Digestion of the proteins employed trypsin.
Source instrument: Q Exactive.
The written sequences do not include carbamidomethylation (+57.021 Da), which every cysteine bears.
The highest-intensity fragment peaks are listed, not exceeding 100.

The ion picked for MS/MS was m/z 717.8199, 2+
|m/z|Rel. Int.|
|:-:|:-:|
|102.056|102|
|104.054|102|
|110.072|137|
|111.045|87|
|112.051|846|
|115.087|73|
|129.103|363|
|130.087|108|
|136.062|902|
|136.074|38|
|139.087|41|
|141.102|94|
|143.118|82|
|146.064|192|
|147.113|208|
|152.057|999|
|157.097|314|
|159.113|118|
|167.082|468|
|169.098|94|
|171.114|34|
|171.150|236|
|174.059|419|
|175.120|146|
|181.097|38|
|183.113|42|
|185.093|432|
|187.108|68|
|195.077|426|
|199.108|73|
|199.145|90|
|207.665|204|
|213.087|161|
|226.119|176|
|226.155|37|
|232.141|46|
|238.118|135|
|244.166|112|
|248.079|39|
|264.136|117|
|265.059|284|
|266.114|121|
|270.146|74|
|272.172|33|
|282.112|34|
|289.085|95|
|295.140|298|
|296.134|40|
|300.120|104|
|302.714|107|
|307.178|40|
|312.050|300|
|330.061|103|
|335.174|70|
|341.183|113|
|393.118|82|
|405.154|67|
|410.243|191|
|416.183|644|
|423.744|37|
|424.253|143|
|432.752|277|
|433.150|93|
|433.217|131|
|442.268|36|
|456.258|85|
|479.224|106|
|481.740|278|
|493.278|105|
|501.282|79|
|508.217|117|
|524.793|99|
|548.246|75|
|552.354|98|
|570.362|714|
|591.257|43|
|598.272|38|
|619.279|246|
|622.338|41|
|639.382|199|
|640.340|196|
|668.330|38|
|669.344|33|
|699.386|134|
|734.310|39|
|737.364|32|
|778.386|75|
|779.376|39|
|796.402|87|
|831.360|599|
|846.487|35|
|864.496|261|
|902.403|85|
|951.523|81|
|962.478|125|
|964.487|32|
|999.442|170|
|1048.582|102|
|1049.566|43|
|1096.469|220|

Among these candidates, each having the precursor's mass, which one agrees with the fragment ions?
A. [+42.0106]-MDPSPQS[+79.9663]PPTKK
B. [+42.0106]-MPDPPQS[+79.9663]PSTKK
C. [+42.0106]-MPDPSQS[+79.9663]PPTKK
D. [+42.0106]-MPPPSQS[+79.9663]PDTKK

A
b and y ions matched to peaks: 8 for A, 2 for B, 5 for C and 2 for D.

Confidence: almost certain, 99%
Annotation: {"570.36": "y5", "174.06": "b1", "129.10": "y1-H2O", "481.74": "y8++", "432.75": "y8-H3PO4++", "864.50": "y8-H3PO4", "147.11": "y1", "639.38": "y6-H3PO4", "146.06": "a1", "433.22": "y7++", "962.48": "y8", "130.09": "y1-NH3", "300.12": "int. DPS", "104.05": "immonium M", "1048.58": "y10-H3PO4", "524.79": "y10-H3PO4++", "552.35": "y5-H2O", "289.09": "b2", "393.12": "int. PQS[+79.9663]", "951.52": "y9-H3PO4", "737.36": "y6"}